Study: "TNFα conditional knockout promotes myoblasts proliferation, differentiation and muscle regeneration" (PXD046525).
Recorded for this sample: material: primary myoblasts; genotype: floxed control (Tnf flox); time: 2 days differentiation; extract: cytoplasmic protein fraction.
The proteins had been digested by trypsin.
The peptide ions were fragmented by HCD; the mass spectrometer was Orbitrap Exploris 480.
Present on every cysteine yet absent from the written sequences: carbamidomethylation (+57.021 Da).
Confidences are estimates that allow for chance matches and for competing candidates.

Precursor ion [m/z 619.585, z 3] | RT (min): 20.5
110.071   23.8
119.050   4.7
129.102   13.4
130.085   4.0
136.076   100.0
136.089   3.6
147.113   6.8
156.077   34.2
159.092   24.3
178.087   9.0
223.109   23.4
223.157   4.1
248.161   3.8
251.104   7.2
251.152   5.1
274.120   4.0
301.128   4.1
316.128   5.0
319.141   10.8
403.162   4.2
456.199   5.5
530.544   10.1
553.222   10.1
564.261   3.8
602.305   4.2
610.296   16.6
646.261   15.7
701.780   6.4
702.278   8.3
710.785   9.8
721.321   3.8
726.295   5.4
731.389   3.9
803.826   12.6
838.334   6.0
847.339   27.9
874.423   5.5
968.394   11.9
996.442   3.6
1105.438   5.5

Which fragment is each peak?
- 156.077: y1
- 319.141: y2
- 456.199: y3
- 721.321: y5
- 1105.438: y8
- 553.222: y8++
- 646.261: y9++
- 710.785: y10++
- 803.826: y11++
- 847.339: y12++
- 251.104: b2
- 301.128: y2-H2O
- 701.780: y10-H2O++
- 702.278: y10-NH3++
- 838.334: y12-H2O++
- 223.109: a2
- 274.120: internal SW
- 316.128: internal WE
- 403.162: internal SWE
- 110.071: imm. H
- 136.076: imm. Y
- 159.092: imm. W

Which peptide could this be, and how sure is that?
YSWEWHSCHQHYH (0.99)

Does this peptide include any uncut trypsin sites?
No missed cleavages.

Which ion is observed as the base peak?
The peak at m/z 136.076 is imm. Y: the immonium ion of tyrosine.

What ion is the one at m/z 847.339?
The m/z 847.339 peak is y12++, meaning the last 12 residues (SWEWHSCHQHYH), charge 2+.

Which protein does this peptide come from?
Protein-lysine 6-oxidase (Lox, P28301), residues 278 to 290.